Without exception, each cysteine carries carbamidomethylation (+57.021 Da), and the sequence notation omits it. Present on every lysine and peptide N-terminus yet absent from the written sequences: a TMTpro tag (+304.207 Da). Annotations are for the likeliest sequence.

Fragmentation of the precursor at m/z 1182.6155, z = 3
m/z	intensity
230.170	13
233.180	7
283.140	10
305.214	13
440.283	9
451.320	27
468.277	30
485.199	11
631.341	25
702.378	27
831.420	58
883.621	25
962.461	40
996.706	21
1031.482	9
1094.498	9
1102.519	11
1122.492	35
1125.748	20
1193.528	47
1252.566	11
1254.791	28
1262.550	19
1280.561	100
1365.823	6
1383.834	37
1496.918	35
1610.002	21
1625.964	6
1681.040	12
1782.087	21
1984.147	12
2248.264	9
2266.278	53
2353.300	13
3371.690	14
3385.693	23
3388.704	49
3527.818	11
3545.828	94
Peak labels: {"y1+ +K": 451.320, "y2+ +K": 883.621, "y3+ +L": 996.706, "y4+ +E": 1125.748, "y5+ +E": 1254.791, "y6+ +E": 1383.834, "y7+ +L": 1496.918, "y8+ +L": 1610.002, "y9+ +A": 1681.040, "y10+ +T": 1782.087, "y12+ +SD": 1984.147, "y15+ +PGQ": 2266.278, "y16+ +S": 2353.300, "b1+ +Y": 468.277, "b2+ +Y": 631.341, "b3+ +A": 702.378, "b4+ +E": 831.420, "b5+ +M": 962.461, "b6+ +C": 1122.492, "b7+ +A": 1193.528, "b8+ +S": 1280.561, "y6-H2O+": 1365.823, "y15-H2O+": 2248.264, "b8-H2O+": 1262.550, "a1+": 440.283, "a6+": 1094.498, "a8+": 1252.566, "prec+": 3545.828, "int(PGQ)": 283.140, "int(PGQSD)": 485.199, "whole tag": 305.214}
First choice: YYAEMCASPGQSDTALLEEELKK, probability 0.99
PTMs: only the fixed ones
Molecular formula: C137[13C]21H252N30[15N]6O50S2
Theoretical neutral mass: 3544.8251 Da
Share of listed intensity explained: 86%
Bonds covered: 19 of 22
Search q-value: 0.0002
Neutral mass: 3544.825 Da
Residues whose order the peaks leave open: P9-Q11, S12-D13

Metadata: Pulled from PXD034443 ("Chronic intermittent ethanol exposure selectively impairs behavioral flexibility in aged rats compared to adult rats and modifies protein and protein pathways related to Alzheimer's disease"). The sample material stems from Rattus norvegicus. Hippocampus homogenized in 8 M urea/HEPES by sonication, reduced with TCEP, alkylated with iodoacetamide, trypsin digested; TMTpro labelled, fractionated, phosphopeptides enriched for phospho runs; analysed on Q Exactive HF. Recorded for this sample: material: hippocampus; time: aged (70 weeks old at start); tmt mix: ethanol gavage and water gavage rats; fraction: 21. Protease for the digest: trypsin. The spectra were recorded on Q Exactive HF.